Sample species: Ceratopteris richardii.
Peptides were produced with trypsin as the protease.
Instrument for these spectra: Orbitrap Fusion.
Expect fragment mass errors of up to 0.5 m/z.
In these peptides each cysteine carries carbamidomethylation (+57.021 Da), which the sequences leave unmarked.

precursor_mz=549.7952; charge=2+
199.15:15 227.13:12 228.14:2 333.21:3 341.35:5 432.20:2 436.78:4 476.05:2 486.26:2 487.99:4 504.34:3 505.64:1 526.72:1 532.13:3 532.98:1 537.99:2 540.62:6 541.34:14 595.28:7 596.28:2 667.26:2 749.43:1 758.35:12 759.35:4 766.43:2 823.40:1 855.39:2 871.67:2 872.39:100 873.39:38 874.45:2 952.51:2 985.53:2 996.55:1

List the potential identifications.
{"LINYYVGEK": "99%"}

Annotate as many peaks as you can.
mz,ion
199.15,a2
227.13,b2
333.21,y3
341.35,b3
432.20,y4
436.78,y7²⁺
486.26,b4-H2O
504.34,b4
595.28,y5
596.28,y5+i
667.26,b5
758.35,y6
759.35,y6+i
766.43,b6
823.40,b7
872.39,y7
873.39,y7+i
952.51,b8
985.53,y8

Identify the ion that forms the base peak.
The signal at m/z 872.39 is annotated y7: the last 7 residues (NYYVGEK), charge 1+.

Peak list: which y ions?
y3, y4, y5, y6, y7 and y8.